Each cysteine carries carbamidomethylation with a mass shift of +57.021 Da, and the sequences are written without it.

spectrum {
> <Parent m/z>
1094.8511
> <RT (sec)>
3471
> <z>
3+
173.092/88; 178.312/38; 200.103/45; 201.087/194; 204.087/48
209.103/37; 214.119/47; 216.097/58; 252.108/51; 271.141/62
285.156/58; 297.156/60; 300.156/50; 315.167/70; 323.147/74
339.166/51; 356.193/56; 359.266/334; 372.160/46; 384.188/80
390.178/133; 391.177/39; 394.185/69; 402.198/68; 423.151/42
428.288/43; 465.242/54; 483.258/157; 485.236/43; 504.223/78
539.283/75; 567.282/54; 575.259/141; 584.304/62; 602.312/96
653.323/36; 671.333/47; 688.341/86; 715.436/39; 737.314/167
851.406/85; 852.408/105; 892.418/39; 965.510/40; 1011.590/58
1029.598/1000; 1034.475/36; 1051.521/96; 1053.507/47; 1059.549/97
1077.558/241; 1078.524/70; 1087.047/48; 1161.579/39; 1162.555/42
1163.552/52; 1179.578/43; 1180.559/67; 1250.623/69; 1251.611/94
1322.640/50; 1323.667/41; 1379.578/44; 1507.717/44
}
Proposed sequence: AEVNGLAAQGKYEGSGEDGGAAAQSLYIANHAY
Conf.: very likely
Next best: -
PTMs: none
Molecular formula: C141H212N40O51
Monoisotopic mass: 3281.5225 Da
Mass error: +2.7 ppm
Bond coverage: 11 of 32
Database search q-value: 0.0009
Protein match: Fructose-bisphosphate aldolase (ALDOC, A0A6J2FPD2)
Residues: 332-364
Protein's organism: Zalophus californianus
Observed mass: 3281.531 Da
Order not shown by the fragments: A1-E2, N4-L6, A7-A22, S25-L26, H31-Y33
Identified fragments: a2 (173.092) | internal GAA (200.103) | b2 (201.087) | internal AAA (214.119) | internal VNG (271.141) | internal NGL (285.156) | b3 (300.156) | internal ANH (323.147) | internal NGLA (356.193) | y3 (390.178) | internal ANHA (394.185) | y4 (504.223) | b6-NH3 (567.282) | y5 (575.259) | b6 (584.304) | y6 (688.341) | y7 (851.406) | y9 (1051.521) | y10-H2O (1161.579) | y10-NH3 (1162.555) | y10-NH3 M+1 (1163.552) | y10 (1179.578) | y11 (1250.623)

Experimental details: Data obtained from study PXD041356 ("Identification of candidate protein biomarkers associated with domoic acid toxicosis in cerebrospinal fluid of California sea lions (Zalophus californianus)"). This sample is of Zalophus californianus origin. Proteomics of cerebrospinal fluid from stranded California sea lions to find candidate biomarkers of domoic acid toxicosis. Animals were grouped as acute toxicosis (n=8), chronic toxicosis (n=19) or no toxicosis (n=13), with 40 post-mortem CSF samples analysed label-free. Enzymatic digestion was performed using trypsin. The instrument was Orbitrap Fusion Lumos.